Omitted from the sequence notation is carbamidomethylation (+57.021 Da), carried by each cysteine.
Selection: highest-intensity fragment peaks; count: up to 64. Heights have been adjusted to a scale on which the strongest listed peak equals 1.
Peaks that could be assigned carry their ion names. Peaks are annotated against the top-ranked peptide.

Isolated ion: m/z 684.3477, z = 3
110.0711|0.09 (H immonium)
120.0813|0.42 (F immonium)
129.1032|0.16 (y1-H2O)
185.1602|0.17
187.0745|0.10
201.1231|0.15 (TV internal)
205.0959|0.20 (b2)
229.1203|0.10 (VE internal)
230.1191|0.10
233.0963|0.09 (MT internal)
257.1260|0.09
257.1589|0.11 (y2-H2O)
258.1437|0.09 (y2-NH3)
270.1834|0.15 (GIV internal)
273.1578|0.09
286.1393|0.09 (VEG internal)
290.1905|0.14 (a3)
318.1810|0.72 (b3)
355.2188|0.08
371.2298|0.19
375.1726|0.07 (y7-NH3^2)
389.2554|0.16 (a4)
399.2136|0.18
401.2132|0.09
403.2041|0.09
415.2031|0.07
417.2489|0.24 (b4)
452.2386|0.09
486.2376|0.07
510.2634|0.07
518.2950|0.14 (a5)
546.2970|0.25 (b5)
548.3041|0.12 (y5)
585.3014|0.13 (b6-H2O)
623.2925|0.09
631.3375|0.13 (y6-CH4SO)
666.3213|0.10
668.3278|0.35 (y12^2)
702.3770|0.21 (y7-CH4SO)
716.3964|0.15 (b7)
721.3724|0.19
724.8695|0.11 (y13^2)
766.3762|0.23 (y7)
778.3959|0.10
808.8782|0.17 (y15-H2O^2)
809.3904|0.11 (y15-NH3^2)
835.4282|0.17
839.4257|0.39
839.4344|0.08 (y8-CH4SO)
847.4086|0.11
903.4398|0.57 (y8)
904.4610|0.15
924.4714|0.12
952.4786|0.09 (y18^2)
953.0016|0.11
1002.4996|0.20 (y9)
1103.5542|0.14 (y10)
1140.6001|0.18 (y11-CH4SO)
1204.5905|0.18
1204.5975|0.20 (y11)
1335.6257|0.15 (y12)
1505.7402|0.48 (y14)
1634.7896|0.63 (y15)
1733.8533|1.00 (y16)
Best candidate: FGIVEGLMTTVHAM(ox)TATQK, firm, 99%
PTMs: oxidation on M14
Precursor mass error: -0.7 ppm
Share of listed intensity explained: 74%
Bond coverage: 13 of 18
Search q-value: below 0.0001
Measured neutral mass: 2050.021 Da
Order not fixed by the main ion series: A13-M14, T15-K19

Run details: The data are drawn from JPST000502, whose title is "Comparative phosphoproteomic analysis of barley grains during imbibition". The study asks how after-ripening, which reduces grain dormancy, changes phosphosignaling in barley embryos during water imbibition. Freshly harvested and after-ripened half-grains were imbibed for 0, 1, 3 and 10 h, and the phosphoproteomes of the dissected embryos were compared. Conditions of this sample: organism: Hordeum vulgare; strain: Golden Promise; material: embryo; extract: phosphopeptide enrichment (HAMMOC, titania). Proteolysis was carried out with trypsin. Source instrument: TripleTOF 5600.